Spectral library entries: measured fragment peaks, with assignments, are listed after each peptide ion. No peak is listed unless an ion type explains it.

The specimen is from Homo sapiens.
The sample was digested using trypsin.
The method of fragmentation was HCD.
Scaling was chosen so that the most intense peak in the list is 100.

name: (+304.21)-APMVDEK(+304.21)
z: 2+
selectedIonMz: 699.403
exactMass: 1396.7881
mzs: [201.105, 229.100, 305.215, 328.168, 348.258, 376.253, 443.194, 451.320, 576.353, 580.364, 604.344, 675.420, 695.390, 703.413, 794.458, 818.443, 925.503, 947.483, 1022.551]
intensities: [6, 9, 36, 4, 40, 100, 6, 27, 5, 35, 19, 6, 29, 12, 24, 18, 6, 8, 78]
label: ["internal PM-CO", "internal PM", "tag ion", "internal PMV", "a1", "b1", "internal PMVD", "y1", "a3", "y2", "b3", "a4", "y3", "b4", "y4", "b5", "y5", "b6", "y6"]
Match probability: 99%

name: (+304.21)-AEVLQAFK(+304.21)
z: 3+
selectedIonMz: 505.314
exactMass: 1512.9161
mzs: [120.081, 299.699, 376.255, 451.320, 477.304, 576.366, 598.389, 604.363, 669.425, 717.445]
intensities: [25, 6, 10, 43, 9, 11, 31, 100, 25, 29]
label: ["immonium F", "y2++", "b1", "y1", "a2", "a3", "y2", "b3", "y3", "b4"]
Match probability: 99%

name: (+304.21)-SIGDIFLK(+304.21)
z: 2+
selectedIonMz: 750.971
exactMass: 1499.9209
mzs: [120.081, 286.139, 305.216, 364.253, 392.249, 451.322, 477.338, 505.333, 562.354, 564.406, 677.381, 711.474, 762.474, 790.465, 824.559, 909.539, 937.533, 939.586, 996.608, 1022.622, 1050.619, 1109.698]
intensities: [24, 5, 25, 6, 38, 67, 8, 18, 7, 31, 100, 34, 6, 41, 23, 10, 42, 5, 16, 4, 23, 7]
label: ["immonium F", "internal IGD", "tag ion", "a1", "b1", "y1", "a2", "b2", "b3", "y2", "b4", "y3", "a5", "b5", "y4", "a6", "b6", "y5", "y6", "a7", "b7", "y7"]
Match probability: 99%

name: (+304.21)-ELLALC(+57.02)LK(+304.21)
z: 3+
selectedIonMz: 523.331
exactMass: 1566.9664
mzs: [157.133, 185.129, 246.127, 274.122, 305.216, 362.723, 406.264, 434.259, 451.322, 519.348, 547.343, 564.406, 632.432, 642.415, 660.427, 703.469, 724.436, 731.464, 816.552, 837.521, 844.548, 976.579, 1004.580]
intensities: [5, 2, 20, 6, 6, 3, 3, 28, 77, 6, 68, 50, 8, 1, 82, 5, 27, 100, 3, 4, 18, 2, 2]
label: ["internal LA-CO", "internal LA", "internal LC(+57.02)-CO", "internal LC(+57.02)", "tag ion", "y3++", "a1", "b1", "y1", "a2", "b2", "y2", "a3", "b3-H2O", "b3", "a4", "y3", "b4", "a5", "y4", "b5", "a6", "b6"]
Match probability: 99%

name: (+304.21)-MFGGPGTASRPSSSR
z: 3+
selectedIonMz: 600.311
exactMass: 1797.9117
mzs: [112.087, 120.081, 155.081, 175.119, 305.216, 349.184, 408.260, 436.255, 516.239, 533.267, 543.270, 551.782, 580.293, 583.324, 594.306, 608.804, 633.832, 640.345, 672.341, 682.338, 697.366, 759.372, 830.409, 851.441, 931.456, 988.478, 1085.532, 1142.553, 1199.573, 1216.599, 1346.642, 1363.668]
intensities: [19, 25, 11, 67, 11, 10, 11, 41, 14, 100, 15, 13, 14, 16, 21, 21, 10, 22, 14, 45, 98, 44, 43, 12, 19, 34, 30, 22, 43, 10, 43, 11]
label: ["immonium R-NH3", "immonium F", "internal GP", "y1", "tag ion", "y3", "a1", "b1", "y5-NH3", "y5", "y11-NH3++", "y11++", "y12++", "b2", "prec-H2O+++", "y13++", "b10++", "b3", "y6-NH3", "y14++", "b4", "y7-NH3", "y8-NH3", "b6", "y9-NH3", "y10-NH3", "y11-NH3", "y12-NH3", "y13-NH3", "y13", "y14-NH3", "y14"]
Match probability: 99%

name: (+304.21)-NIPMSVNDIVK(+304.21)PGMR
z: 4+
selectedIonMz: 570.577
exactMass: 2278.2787
mzs: [159.113, 175.119, 187.108, 201.105, 229.101, 230.077, 298.122, 305.215, 316.132, 343.161, 391.264, 416.177, 419.259, 443.206, 446.772, 460.233, 496.306, 504.348, 532.342, 552.848, 610.362, 658.872, 667.383, 716.917, 751.921, 760.432, 825.952, 829.458, 875.515, 892.539, 991.605]
intensities: [10, 8, 3, 10, 5, 6, 13, 8, 7, 4, 6, 3, 72, 7, 5, 23, 10, 23, 100, 14, 9, 3, 24, 7, 4, 25, 6, 8, 3, 4, 5]
label: ["internal SV-CO", "y1", "internal SV", "internal PM-CO", "internal PM", "internal ND", "internal PMS-H2O", "tag ion", "internal PMS", "internal NDI", "a1", "internal SVND", "b1", "y4-NH3", "y5++", "y4", "y6++", "a2", "b2", "y7++", "y8++", "y9-NH3++", "y9++", "y10++", "y11-NH3++", "b4", "y12++", "b5-H2O", "y5-NH3", "y5", "y6"]
Match probability: 99%